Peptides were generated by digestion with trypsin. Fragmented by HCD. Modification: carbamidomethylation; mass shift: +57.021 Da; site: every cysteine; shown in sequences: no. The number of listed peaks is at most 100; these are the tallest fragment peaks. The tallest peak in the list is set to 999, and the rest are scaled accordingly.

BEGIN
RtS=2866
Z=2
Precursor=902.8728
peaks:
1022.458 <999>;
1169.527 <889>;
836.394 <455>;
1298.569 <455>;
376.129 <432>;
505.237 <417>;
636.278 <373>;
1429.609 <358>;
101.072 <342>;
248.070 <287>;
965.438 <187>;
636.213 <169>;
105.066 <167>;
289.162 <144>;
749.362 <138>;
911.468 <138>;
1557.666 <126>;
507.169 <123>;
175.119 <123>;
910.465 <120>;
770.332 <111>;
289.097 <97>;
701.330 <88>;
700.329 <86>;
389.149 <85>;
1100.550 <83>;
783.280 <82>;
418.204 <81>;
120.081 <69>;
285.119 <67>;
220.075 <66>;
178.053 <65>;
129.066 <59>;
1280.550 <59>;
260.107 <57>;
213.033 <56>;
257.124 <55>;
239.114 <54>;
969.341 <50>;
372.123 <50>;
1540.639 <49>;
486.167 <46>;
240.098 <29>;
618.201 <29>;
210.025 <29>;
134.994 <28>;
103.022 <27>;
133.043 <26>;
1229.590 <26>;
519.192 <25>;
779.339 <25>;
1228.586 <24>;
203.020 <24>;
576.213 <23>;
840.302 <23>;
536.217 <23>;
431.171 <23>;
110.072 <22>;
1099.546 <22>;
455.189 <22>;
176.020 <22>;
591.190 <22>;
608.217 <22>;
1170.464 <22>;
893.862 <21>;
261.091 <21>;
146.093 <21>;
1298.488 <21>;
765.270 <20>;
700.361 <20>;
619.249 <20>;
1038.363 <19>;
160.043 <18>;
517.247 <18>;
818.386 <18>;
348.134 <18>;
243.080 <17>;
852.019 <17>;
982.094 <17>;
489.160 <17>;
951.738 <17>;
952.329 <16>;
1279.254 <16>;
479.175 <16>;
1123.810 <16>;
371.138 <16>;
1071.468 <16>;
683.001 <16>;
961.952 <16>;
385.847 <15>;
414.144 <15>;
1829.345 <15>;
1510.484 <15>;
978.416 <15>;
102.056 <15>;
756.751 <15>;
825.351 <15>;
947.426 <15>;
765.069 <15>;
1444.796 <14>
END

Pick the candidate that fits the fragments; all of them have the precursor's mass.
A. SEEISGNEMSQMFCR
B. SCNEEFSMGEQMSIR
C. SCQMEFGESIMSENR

C
Tally of matched b and y ions: 1 for A, 4 for B and 21 for C.

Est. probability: 99%
Matched peaks: 101.07 -> immonium Q | 102.06 -> immonium E | 120.08 -> immonium F | 133.04 -> immonium C(cam) | 175.12 -> y1 | 220.08 -> a2 | 243.08 -> internal ME-H2O | 248.07 -> b2 | 260.11 -> internal QM | 261.09 -> internal ME | 289.10 -> internal CQ | 289.16 -> y2 | 348.13 -> a3 | 371.14 -> internal QME-H2O | 376.13 -> b3 | 389.15 -> internal QME | 418.20 -> y3 | 479.18 -> a4 | 489.16 -> b4-H2O | 505.24 -> y4 | 507.17 -> b4 | 536.22 -> internal QMEF | 608.22 -> a5 | 618.20 -> b5-H2O | 619.25 -> y5-NH3 | 636.21 -> b5 | 636.28 -> y5 | 749.36 -> y6 | 765.27 -> b6-H2O | 770.33 -> y13-H2O++ | 779.34 -> y13++ | 783.28 -> b6 | 818.39 -> y7-H2O | 836.39 -> y7 | 840.30 -> b7 | 893.86 -> parent-H2O++ | 947.43 -> y8-H2O | 965.44 -> y8 | 969.34 -> b8 | 1022.46 -> y9 | 1038.36 -> b9-H2O | 1169.53 -> y10 | 1280.55 -> y11-H2O | 1298.57 -> y11 | 1429.61 -> y12 | 1540.64 -> y13-NH3 | 1557.67 -> y13